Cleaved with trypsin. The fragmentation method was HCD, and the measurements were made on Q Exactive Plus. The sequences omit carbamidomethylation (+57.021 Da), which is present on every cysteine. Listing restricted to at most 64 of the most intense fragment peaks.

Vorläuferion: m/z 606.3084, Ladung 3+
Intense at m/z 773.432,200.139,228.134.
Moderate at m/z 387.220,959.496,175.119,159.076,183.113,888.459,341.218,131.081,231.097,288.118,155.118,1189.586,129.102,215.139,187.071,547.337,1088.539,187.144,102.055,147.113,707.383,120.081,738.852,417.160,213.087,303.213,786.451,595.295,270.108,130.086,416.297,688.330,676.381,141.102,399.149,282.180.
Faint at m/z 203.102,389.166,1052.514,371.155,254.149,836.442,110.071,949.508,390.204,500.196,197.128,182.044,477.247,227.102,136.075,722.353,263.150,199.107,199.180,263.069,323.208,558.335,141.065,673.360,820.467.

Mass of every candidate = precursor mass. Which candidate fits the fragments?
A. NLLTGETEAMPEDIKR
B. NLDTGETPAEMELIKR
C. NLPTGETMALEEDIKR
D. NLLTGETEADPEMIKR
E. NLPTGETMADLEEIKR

D fits best. Matches among the b and y ions: 12 for A, 4 for B, 4 for C, 16 for D and 4 for E.

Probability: 99%
Fragment annotation:
ion	m/z
y6	773.432
a2	200.139
b2	228.134
y6²⁺	387.220
y8	959.496
y1	175.119
int. TG	159.076
y7	888.459
b3	341.218
int. TG-CO	131.081
int. ET	231.097
int. TGE	288.118
y10	1189.586
int. LT	215.139
int. GE	187.071
y4	547.337
y9	1088.539
int. LT-CO	187.144
immonium E	102.055
y13²⁺	738.852
int. GETE	417.160
int. DP	213.087
y2	303.213
y10²⁺	595.295
int. TGE-H2O	270.108
y3	416.297
y12²⁺	688.330
y5	676.381
int. ET-CO	203.102
int. TGET	389.166
int. LT-H2O	197.128
int. PE	227.102
int. PE-CO	199.107
b3-H2O	323.208
int. TG-H2O	141.065